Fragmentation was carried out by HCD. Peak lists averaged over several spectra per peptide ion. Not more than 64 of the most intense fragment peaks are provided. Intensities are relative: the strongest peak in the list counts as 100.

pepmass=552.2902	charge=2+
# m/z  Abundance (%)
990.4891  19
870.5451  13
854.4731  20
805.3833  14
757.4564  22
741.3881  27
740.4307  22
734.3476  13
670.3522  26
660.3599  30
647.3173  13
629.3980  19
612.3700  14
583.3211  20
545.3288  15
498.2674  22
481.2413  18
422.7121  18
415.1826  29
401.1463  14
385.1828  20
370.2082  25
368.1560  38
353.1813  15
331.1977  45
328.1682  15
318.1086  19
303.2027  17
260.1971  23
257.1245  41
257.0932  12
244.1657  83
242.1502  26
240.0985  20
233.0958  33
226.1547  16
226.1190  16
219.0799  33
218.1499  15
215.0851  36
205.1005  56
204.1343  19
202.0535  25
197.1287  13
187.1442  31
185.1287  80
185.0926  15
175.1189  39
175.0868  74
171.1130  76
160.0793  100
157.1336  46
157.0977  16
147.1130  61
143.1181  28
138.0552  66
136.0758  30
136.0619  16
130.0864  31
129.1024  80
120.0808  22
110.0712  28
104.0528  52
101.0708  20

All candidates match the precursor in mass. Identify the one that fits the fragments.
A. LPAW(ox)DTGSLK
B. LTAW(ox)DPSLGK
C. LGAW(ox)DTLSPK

C, i.e. LGAW(ox)DTLSPK. The b and y ion matches total 3 for A, 3 for B and 8 for C.

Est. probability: 99%
Ion assignments: {"y2": 244.17, "y1-H2O": 129.10, "b2": 171.11, "y1": 147.11, "y3": 331.20, "y1-NH3": 130.09, "y6": 660.36, "a2": 143.12, "b3": 242.15, "y9": 990.49, "y7-H2O²⁺": 422.71, "y2-H2O": 226.15, "y5": 545.33}